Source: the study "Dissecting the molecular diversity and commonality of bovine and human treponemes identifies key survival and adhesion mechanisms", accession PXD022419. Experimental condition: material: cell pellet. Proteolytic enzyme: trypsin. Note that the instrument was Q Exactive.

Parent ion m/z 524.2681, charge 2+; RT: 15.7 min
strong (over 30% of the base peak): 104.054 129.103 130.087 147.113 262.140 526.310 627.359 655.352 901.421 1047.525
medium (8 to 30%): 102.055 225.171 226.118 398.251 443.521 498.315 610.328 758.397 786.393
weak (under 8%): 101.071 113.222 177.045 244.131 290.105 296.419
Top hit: RIQQEMDK, 0.99
PTMs: none | Elemental formula: C42H74N14O15S | Monoisotopic mass: 1046.5179 Da | Precursor error: +3.6 ppm | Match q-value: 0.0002 | Source protein: Putative peptidase (ygeY, A0A0B7GUD4) | Position in protein: 43-50 | Precursor neutral mass: 1046.522 Da
What each peak is:
101.07,imm Q
102.06,imm E
104.05,imm M
129.10,y1-H2O
130.09,y1-NH3
147.11,y1
244.13,y2-H2O
262.14,y2
398.25,b3
498.32,a4
526.31,b4
627.36,a5
655.35,b5
758.40,a6
786.39,b6
901.42,b7
1047.53,precursor